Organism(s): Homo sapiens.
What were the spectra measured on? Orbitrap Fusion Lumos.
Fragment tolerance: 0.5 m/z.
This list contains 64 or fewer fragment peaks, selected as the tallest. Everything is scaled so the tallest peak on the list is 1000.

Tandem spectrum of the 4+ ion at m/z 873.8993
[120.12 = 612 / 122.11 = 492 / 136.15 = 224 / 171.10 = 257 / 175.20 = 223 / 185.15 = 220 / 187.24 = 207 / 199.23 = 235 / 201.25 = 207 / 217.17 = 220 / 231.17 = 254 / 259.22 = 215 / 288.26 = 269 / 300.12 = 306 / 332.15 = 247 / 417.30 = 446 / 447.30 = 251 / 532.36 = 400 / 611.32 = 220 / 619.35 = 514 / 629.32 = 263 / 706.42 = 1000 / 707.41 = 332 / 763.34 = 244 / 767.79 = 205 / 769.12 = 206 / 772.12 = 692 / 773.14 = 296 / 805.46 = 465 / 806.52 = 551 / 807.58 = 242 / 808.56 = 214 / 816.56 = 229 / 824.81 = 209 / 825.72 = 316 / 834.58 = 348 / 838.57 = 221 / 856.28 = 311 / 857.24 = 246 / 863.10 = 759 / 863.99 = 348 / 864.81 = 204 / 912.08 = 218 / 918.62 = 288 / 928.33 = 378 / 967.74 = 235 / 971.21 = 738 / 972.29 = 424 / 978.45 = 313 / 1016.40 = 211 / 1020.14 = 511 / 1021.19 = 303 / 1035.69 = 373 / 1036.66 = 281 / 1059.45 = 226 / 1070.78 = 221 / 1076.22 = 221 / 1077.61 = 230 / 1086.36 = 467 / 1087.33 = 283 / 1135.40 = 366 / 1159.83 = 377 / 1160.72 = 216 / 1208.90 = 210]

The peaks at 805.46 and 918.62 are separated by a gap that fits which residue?
A gap of 113.16 fits leucine or isoleucine (L/I), residue mass 113.08.

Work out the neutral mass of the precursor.
The value is 3491.568 Da, the product of (m/z − 1.00728) and 4.

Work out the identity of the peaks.
- 120.12: imm F
- 171.10: b(2)-H2O+
- 175.20: y(1)+
- 288.26: y(2)+
- 300.12: b(3)-H2O+
- 417.30: y(3)+
- 447.30: b(4)+
- 532.36: y(4)+
- 619.35: y(5)+
- 629.32: b(6)-H2O+
- 706.42: y(6)+
- 707.41: y(6)+ 13C
- 772.12: y(13)++
- 805.46: y(7)+
- 863.10: y(15)-H3PO4++
- 912.08: y(15)++
- 918.62: y(8)+
- 971.21: y(17)-H3PO4++
- 978.45: b(9)+
- 1016.40: y(26)+++
- 1020.14: y(17)++
- 1035.69: y(18)-H3PO4++
- 1059.45: b(10)-H2O+ or y(27)+++
- 1077.61: b(10)+
- 1135.40: y(19)++
- 1159.83: y(20)-H3PO4++
- 1208.90: y(20)++

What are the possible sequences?
1. STEESLSEDVFTESELS(+79.97)PIREELVSSDELR 0.99

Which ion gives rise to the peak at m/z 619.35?
Ion y(5)+ is the peak at m/z 619.35: the last 5 residues (SDELR), charge 1+.

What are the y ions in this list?
y1, y2, y3, y4, y5, y6, y7, y8, y13, y15, y17, y19, y20 and y26.

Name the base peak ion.
At m/z 706.42: y(6)+, corresponding to the last 6 residues (SSDELR), charge 1+.